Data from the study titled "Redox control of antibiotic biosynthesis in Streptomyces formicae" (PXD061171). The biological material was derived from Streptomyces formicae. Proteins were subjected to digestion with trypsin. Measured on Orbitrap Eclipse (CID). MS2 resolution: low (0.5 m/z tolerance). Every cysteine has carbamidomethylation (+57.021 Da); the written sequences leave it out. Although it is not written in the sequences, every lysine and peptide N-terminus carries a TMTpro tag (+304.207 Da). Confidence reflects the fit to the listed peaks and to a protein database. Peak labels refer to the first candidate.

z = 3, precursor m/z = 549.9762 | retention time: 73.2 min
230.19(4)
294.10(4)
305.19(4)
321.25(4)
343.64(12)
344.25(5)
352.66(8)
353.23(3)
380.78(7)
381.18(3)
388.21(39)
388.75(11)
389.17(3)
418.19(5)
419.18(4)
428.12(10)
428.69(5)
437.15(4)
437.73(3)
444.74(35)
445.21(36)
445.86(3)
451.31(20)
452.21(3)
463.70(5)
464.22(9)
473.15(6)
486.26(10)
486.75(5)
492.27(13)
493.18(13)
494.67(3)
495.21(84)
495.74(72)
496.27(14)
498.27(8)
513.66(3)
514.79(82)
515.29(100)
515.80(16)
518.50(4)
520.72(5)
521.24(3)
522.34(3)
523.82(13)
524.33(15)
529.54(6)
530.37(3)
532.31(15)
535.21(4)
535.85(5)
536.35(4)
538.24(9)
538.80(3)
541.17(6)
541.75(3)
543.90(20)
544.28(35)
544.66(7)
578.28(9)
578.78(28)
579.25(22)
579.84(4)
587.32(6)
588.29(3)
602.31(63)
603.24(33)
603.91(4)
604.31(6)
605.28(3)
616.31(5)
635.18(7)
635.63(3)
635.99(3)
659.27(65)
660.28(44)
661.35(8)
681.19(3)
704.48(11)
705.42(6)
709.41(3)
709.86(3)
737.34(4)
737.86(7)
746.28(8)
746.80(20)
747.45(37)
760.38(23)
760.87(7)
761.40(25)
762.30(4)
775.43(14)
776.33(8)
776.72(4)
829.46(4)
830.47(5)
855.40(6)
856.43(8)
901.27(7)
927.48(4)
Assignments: 418.19 -> y3+ | 445.21 -> b6++ | 486.26 -> b7-H2O++ | 495.21 -> b7++ | 514.79 -> b8-H2O++ | 523.82 -> b8++ | 544.28 -> p-H2O+++ | 602.31 -> y5+ | 603.24 -> y5+ iso1 | 659.27 -> y6+ | 704.48 -> b4+ | 705.42 -> b4+ iso1 | 760.38 -> y7+ | 775.43 -> b5+ | 776.33 -> b5+ iso1 | 856.43 -> y8-NH3+
Sequence: NVSVALTGPSGWR (prob. 98%)
Mods: only the fixed ones
Chemical formula: C67[13C]7H119N19[15N]2O21
Share of listed intensity explained: 36%
Cleavages seen: 6 of 12
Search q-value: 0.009
Protein's organism: Streptomyces formicae
Observed mass: 1646.907 Da